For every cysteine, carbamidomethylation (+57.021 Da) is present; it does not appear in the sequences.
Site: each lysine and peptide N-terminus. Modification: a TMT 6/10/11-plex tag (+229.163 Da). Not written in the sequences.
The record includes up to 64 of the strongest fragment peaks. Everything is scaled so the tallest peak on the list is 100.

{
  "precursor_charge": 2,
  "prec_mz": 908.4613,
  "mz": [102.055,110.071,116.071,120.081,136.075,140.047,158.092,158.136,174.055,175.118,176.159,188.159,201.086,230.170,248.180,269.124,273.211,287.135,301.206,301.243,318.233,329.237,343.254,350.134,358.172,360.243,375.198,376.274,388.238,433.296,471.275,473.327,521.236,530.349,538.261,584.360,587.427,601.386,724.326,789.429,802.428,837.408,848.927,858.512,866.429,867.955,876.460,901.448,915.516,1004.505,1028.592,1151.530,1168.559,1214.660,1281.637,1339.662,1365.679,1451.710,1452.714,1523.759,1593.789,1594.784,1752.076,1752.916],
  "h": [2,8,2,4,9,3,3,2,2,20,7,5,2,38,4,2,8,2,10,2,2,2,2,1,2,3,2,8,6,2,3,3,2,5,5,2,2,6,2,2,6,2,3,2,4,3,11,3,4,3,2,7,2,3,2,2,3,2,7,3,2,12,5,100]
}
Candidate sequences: {"ASM(+15.99)IW(+31.99)IIGEYAER": "90%"}
Calculated mass: 1814.9076 Da
Backbone bonds with an ion: 10 of 12
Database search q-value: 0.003
Species: Nematostella vectensis
Measured neutral mass: 1814.908 Da
Order not shown by the fragments: G8-E9, A11-E12
Peak annotations:
102.055  imm(E)
136.075  imm(Y)
158.092  y1-NH3
175.118  y1
230.170  whole tag
273.211  a1
287.135  y2-NH3
301.206  b1
350.134  internal GEY
358.172  y3-NH3
360.243  a2
375.198  y3
388.238  b2
471.275  b3-CH4SO
521.236  y4-NH3
538.261  y4
584.360  b4-CH4SO
724.326  y6
802.428  b5-CH4SO
837.408  y7
866.429  b5
876.460  p-CH4SO(2+)
915.516  b6-CH4SO
1028.592  b7-CH4SO
1151.530  y9-NH3
1168.559  y9
1214.660  b9-CH4SO
1281.637  y10
1451.710  y12-CH4SO

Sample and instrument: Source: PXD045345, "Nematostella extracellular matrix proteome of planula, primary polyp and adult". Sampled organism(s): Nematostella vectensis. The study defines the extracellular matrix proteome (matrisome) of the sea anemone Nematostella vectensis and how it changes across life stages. Decellularized mesoglea from planula larvae (3 dpf), primary polyps (10 dpf) and adults was analysed in biological triplicates by TMT9plex quantitative proteomics with high pH fractionation. Proteins were cut into peptides with trypsin. Which instrument? Q Exactive.